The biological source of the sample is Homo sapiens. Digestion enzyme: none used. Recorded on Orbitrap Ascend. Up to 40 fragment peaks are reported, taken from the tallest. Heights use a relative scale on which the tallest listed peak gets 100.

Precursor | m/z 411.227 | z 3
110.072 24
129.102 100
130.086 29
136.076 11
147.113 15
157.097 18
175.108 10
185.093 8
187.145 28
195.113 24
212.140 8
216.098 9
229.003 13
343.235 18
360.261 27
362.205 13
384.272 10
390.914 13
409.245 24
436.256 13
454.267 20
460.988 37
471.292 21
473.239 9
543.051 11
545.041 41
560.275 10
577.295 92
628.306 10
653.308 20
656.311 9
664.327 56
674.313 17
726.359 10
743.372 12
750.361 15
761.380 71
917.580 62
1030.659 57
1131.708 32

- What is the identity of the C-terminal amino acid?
  Residue: lysine (K).

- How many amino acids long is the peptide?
  The peptide has 11 residues.

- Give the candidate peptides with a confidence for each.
  KTLQPSSQNTK [99%]

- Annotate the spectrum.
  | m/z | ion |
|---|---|
| 129.102 | y1-H2O+ |
| 130.086 | y1-NH3+ |
| 147.113 | y1+ |
| 212.140 | b2-H2O+ |
| 343.235 | b3+ |
| 362.205 | y3+ |
| 454.267 | b4-NH3+ |
| 471.292 | b4+ |
| 473.239 | y4-NH3+ |
| 577.295 | y5+ |
| 664.327 | y6+ |
| 743.372 | y7-H2O+ |
| 761.380 | y7+ |